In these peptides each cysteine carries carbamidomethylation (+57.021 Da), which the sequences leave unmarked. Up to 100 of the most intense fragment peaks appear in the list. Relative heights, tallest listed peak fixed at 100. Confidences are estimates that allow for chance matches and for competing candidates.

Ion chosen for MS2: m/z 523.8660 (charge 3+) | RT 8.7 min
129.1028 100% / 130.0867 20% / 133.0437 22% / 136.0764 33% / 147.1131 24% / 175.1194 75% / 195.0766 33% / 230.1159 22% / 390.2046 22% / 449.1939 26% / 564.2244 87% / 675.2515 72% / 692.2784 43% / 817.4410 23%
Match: EGNCSGCIQDCNR
Reliability: fairly high
Also possible: none close
Molecular formula: C56H92N22O25S3
Calculated monoisotopic mass: 1568.5766 Da
Precursor error: -0.3 ppm
Source protein: Sperm-associated antigen 1 (SPAG1, Q07617)
Location: 500-512
Order not fixed by the main ion series: E1-I8, C11-N12
Assigned peaks: 564.2244 -> y4, 175.1194 -> y1, 675.2515 -> y5-NH3, 692.2784 -> y5, 449.1939 -> y3, 133.0437 -> Imm-C(cam)

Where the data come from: Source organism: Homo sapiens. Proteolytic enzyme: trypsin. Mass spectrometer: Q Exactive HF. Fragmentation method: HCD.